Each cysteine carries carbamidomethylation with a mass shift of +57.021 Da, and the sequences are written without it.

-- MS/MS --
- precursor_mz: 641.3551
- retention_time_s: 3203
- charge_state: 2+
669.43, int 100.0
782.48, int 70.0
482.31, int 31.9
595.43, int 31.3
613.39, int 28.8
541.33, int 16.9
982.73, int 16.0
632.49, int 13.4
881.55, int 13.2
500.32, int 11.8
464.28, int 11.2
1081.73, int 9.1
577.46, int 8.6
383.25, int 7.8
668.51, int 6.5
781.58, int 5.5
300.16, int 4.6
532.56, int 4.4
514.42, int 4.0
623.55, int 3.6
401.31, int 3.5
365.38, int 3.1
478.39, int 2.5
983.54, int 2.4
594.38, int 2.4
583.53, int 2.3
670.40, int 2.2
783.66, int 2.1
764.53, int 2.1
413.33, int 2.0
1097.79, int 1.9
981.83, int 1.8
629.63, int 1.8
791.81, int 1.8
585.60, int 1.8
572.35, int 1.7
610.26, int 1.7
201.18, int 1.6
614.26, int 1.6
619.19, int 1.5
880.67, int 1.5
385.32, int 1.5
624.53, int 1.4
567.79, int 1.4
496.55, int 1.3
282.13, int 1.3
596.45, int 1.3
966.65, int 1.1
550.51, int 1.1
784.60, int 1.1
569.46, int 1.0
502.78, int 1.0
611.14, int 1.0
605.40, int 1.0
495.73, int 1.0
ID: TVVTVLPSNGER[Label:13C(6)15N(4)] (0.99)
Mods: a heavy SILAC label on R12
Formula: C48[13C]6H94N12[15N]4O19
Calculated monoisotopic mass: 1280.6964 Da
Precursor error: -0.6 ppm
Bonds covered: 5 of 11
From protein: Cysteine synthase (cysK, P63870)
Location: 288-299
Taxon: Staphylococcus aureus
Precursor neutral mass: 1280.696 Da
Order taken from the database: T1-V2, P7-R12
Assignments: y6 at 669.43 | y7 at 782.48 | b5-H2O at 482.31 | b6-H2O at 595.43 | b6 at 613.39 | y10^2+ at 541.33 | y9 at 982.73 | parent-H2O^2+ at 632.49 | y8 at 881.55 | b5 at 500.32 | y10 at 1081.73 | b4-H2O at 383.25 | b3 at 300.16 | y10-H2O^2+ at 532.56 | b4 at 401.31 | y9 M+1 at 983.54 | y6 M+1 at 670.40 | y7 M+1 at 783.66 | y7-H2O at 764.53 | b6 M+1 at 614.26 | b6-H2O M+1 at 596.45

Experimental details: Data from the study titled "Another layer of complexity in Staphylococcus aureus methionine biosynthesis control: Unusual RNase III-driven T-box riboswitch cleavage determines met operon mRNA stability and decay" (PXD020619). The sample is from Staphylococcus aureus subsp. aureus str. Newman. The protease used was trypsin. Precursors were fragmented using CID. Expect fragment mass errors of up to 0.5 m/z.